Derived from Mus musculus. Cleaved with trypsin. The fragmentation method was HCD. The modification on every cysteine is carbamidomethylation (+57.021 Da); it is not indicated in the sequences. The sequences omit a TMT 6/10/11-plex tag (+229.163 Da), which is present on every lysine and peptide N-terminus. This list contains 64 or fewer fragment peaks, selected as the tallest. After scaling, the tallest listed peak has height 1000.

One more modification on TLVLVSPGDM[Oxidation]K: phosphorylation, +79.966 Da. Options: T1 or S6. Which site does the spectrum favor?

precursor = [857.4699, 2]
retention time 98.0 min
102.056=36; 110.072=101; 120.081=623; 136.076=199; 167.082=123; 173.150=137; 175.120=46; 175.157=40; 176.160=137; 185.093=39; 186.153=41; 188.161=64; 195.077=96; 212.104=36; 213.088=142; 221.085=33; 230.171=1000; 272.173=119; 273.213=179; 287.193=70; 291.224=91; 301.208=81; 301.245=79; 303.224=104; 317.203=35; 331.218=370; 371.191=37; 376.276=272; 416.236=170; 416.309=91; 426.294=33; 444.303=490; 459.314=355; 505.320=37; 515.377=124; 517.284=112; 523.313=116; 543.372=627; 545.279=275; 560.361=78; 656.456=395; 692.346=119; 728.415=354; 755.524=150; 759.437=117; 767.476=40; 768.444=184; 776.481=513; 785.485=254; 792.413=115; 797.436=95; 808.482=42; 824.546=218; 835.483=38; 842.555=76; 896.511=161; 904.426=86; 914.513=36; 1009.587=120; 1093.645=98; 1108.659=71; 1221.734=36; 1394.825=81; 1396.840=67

The position is S6, as in TLVLVS[Phospho]PGDM[Oxidation]K. The ions b2 at 444.303, b3 at 543.372 and b4 at 656.456 fit S6 and not T1.

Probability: 99%
Explained peaks: y1 at 376.276, y2 at 523.313, y5 at 792.413, b1 at 331.218, b2 at 444.303, b3 at 543.372, b4 at 656.456, b5 at 755.524, y2-CH4SO at 459.314, y5-CH4SO at 728.415, b2-H2O at 426.294, b6-H3PO4 at 824.546, b9-H3PO4 at 1093.645, a1 at 303.224, a2 at 416.309, a3 at 515.377, p-H3PO4^2 at 808.482, intact tag at 230.171